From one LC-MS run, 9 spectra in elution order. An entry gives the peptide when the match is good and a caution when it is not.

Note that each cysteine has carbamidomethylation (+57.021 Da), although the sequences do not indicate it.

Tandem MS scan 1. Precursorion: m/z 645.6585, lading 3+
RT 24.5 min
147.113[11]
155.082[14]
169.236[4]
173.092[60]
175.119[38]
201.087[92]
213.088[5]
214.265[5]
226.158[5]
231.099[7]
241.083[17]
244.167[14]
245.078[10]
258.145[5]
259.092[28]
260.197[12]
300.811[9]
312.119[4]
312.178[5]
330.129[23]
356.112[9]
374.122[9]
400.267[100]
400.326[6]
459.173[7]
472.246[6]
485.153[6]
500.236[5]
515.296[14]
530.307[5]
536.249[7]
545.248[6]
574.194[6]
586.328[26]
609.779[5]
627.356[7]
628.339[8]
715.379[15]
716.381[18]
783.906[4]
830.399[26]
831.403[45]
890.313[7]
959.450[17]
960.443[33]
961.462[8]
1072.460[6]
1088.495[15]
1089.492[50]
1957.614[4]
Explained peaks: -
Plausible peptides: no reliable match

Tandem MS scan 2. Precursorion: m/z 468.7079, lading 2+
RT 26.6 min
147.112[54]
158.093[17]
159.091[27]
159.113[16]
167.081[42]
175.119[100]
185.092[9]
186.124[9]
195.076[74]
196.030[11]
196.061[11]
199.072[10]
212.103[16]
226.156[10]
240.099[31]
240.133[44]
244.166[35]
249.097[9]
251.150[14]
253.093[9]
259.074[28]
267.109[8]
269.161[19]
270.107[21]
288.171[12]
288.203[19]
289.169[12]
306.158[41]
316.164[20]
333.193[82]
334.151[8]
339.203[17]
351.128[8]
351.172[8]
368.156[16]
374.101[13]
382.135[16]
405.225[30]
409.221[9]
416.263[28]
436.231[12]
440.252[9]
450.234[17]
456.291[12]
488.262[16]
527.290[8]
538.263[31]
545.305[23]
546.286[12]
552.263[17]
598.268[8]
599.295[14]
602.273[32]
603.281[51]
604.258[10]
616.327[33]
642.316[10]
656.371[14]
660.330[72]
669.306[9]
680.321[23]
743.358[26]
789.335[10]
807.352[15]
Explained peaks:
* 175.119 = y1
* 660.330 = y5
* 416.263 = y3
* 259.074 = b2-H2O
* 545.305 = y4
* 288.203 = y2
* 158.093 = y1-NH3
* 374.101 = b3-H2O
* 642.316 = y5-H2O
* 527.290 = y4-H2O
Plausible peptides:
1. EM(ox)DEQIR | secure, 98%
PTMs: oxidation on M2; Theoretical neutral mass: 935.4018 Da; Source protein: Tropomyosin alpha-3 chain (Tpm3, Q63610); Taxon: Rattus norvegicus; Order not fixed by the main ion series: E1-M2

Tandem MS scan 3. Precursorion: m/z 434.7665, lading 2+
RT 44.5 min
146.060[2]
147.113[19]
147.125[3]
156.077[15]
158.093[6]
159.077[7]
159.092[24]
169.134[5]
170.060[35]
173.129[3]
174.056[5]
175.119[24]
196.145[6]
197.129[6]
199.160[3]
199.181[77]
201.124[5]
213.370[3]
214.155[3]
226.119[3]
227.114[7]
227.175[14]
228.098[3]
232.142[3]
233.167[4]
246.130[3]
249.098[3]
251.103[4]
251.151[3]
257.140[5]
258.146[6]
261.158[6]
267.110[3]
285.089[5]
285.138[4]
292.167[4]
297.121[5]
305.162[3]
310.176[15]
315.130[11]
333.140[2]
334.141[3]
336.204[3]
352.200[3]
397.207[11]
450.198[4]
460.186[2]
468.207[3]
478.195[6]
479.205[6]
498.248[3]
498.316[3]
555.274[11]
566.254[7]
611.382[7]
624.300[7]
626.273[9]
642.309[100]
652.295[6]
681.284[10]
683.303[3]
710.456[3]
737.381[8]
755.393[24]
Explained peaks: -
Plausible peptides: unidentified

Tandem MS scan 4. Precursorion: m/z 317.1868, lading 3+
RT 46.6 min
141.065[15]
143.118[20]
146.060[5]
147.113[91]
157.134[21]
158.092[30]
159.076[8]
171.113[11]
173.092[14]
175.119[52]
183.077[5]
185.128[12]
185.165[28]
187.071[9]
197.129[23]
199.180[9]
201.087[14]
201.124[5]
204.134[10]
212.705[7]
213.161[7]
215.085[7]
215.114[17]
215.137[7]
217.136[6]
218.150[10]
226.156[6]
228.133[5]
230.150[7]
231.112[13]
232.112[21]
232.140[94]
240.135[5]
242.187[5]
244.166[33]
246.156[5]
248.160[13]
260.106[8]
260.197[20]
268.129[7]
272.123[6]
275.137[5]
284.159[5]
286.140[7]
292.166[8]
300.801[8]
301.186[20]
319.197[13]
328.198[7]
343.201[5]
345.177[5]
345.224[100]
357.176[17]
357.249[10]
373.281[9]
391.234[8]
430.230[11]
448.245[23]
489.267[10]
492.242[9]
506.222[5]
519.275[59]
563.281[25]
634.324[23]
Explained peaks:
* 345.224 = y3
* 232.140 = y2
* 175.119 = y1
* 158.092 = y1-NH3
* 215.114 = y2-NH3
* 492.242 = b4
* 292.166 = b2
* 328.198 = y3-NH3
* 275.137 = b2-NH3
Plausible peptides:
1. YKEALLGR | favoured, 80%
2. anything else | outside chance, 20%

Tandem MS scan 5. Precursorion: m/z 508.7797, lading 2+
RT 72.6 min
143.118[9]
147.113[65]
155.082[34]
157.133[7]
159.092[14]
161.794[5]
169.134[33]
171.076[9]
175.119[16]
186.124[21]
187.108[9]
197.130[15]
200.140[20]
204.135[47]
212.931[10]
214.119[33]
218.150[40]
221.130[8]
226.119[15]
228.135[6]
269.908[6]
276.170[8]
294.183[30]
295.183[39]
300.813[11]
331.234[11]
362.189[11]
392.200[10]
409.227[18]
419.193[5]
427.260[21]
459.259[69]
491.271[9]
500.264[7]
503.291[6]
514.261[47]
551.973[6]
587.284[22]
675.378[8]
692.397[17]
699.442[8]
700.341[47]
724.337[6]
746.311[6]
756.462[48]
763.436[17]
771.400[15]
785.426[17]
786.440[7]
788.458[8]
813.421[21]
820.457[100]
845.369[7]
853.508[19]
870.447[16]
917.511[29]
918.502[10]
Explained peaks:
* 147.113 = y1
* 204.135 = y2
* 514.261 = b4
* 700.341 = b5
* 186.124 = y2-H2O
* 813.421 = b6
* 785.426 = a6
* 870.447 = b7
* 159.092 = Imm-W
* 187.108 = y2-NH3
* 500.264 = prec-NH3++
Plausible peptides:
1. RLEDWLGK | favoured, 65%
2. anything else | outside chance, 35%
Apparently also in the isolation window: VPGATM(ox)LLAK, charge 2, m/z 508.79; its peaks: b2 197.130, y2 218.150, y3 331.234, y6 692.397, y7 763.436, y8 820.457, y9 917.511

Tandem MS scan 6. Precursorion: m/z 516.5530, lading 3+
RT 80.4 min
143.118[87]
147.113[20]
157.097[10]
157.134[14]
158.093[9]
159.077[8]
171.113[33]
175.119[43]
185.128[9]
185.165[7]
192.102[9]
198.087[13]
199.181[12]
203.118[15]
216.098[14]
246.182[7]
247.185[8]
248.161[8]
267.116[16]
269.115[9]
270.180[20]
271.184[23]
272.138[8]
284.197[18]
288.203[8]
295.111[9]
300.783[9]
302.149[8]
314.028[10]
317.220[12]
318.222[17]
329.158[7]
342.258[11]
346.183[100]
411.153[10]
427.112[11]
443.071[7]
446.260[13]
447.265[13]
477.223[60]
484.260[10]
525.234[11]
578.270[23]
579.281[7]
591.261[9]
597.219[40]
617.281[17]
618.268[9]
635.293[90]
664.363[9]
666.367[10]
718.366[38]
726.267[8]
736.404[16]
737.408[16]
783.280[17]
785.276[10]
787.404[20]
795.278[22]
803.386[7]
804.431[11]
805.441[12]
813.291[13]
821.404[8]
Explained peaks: -
Plausible peptides: unknown

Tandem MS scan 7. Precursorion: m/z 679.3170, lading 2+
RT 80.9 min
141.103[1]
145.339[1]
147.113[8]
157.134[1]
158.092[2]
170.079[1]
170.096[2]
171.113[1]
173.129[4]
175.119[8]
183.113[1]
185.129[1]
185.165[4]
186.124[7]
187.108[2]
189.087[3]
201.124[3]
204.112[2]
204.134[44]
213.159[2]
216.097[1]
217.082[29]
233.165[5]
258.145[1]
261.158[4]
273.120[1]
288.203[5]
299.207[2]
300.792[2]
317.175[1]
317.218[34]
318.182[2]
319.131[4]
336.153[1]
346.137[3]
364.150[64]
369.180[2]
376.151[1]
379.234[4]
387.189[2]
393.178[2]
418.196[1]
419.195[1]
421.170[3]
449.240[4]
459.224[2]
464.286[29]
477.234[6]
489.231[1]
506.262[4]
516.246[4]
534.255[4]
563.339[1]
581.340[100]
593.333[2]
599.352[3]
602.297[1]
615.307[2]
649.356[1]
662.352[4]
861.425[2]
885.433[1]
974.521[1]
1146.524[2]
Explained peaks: -
Plausible peptides: unknown

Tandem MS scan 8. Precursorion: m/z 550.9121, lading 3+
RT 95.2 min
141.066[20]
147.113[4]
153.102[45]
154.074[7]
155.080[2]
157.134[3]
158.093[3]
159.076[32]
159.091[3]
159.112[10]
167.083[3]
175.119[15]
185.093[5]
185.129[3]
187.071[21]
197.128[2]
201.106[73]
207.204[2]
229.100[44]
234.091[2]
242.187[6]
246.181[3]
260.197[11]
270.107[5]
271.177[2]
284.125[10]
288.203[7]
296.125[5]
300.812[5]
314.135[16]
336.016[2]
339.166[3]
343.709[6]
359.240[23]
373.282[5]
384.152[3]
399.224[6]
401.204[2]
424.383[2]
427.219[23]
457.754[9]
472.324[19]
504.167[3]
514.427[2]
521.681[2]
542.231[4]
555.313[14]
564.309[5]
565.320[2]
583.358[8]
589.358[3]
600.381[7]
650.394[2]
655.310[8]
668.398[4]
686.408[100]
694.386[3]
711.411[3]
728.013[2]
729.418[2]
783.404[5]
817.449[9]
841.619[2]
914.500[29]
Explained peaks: -
Plausible peptides: not identified

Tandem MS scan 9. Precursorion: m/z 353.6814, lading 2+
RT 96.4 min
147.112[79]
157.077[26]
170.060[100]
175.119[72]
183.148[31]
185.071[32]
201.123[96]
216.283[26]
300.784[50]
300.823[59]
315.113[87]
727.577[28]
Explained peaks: -
Plausible peptides: none found

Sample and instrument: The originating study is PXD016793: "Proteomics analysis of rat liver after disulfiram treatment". Organism: Rattus norvegicus. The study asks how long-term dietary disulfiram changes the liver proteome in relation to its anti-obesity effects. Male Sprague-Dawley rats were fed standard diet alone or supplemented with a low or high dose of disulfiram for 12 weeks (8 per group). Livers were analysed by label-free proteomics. Conditions of this sample: strain: Sprague-Dawley; material: liver; treatment: none (standard diet alone); dose: 0 mg/kg body weight; medium: standard diet; time: 12 weeks. The protein sample was treated with trypsin for digestion. The fragmentation method was HCD, and the measurements were made on Q Exactive.